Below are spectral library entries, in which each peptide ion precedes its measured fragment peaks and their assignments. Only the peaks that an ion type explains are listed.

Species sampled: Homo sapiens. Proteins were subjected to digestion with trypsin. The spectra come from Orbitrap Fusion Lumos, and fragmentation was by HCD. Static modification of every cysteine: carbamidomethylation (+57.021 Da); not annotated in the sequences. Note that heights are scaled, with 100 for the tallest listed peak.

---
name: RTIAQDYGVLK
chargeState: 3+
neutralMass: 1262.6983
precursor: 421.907
moz: [129.1014, 130.0855, 136.0749, 147.1119, 258.1547, 260.1951, 320.1593, 336.1171, 359.2631, 371.2379, 414.2798, 416.2846, 435.1849, 442.2744, 579.3442, 668.3315, 685.3580, 694.3719, 805.4031, 822.4288]
abundance: [45, 16, 57, 47, 10, 33, 9, 13, 9, 100, 15, 52, 8, 80, 34, 19, 40, 49, 26, 8]
label: ["y1-18", "y1-17", "immonium Y", "y1", "b2", "y2", "int(YGV)", "int(DYG)", "y3", "b3", "a4", "y4", "int(DYGV)", "b4", "y5", "b6-17", "b6", "y6", "y7-17", "y7"]
ID confidence: firm, 99%

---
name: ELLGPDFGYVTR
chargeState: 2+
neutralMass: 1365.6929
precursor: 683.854
moz: [120.0800, 127.0856, 136.0747, 143.1168, 155.0804, 171.1116, 173.1272, 175.1177, 199.1792, 201.1219, 213.0855, 215.1376, 225.1219, 227.1739, 243.1323, 270.1068, 276.1650, 338.2056, 356.2159, 360.1536, 375.2328, 383.1898, 395.2261, 413.2366, 417.1740, 468.7297, 477.7346, 497.2382, 506.2452, 538.2947, 562.7866, 595.3160, 607.3051, 674.8436, 742.3831, 857.4090, 954.4603, 993.4706, 1011.4814, 1124.5638]
abundance: [3, 2, 2, 2, 2, 2, 2, 4, 1, 2, 4, 31, 7, 1, 41, 7, 6, 10, 4, 1, 6, 4, 3, 2, 3, 2, 38, 3, 21, 4, 14, 26, 2, 1, 23, 11, 54, 1, 100, 28]
label: ["immonium F", "int(GP-28)", "immonium Y", "int(LG-28)", "int(GP)", "int(LG)", "int(VT-28)", "y1", "int(LL-28)", "int(VT)", "int(PD)", "a2", "b2-18", "int(LL)", "b2", "int(GPD)", "y2", "b3-18", "b3", "int(PDF)", "y3", "int(LGPD)", "b4-18", "b4", "int(GPDF)", "y8-18^2", "y8^2", "y9-18^2", "y9^2", "y4", "y10^2", "y5", "b6-18", "p-18^2", "y6", "y7", "y8", "y9-18", "y9", "y10"]
ID confidence: firm, 99%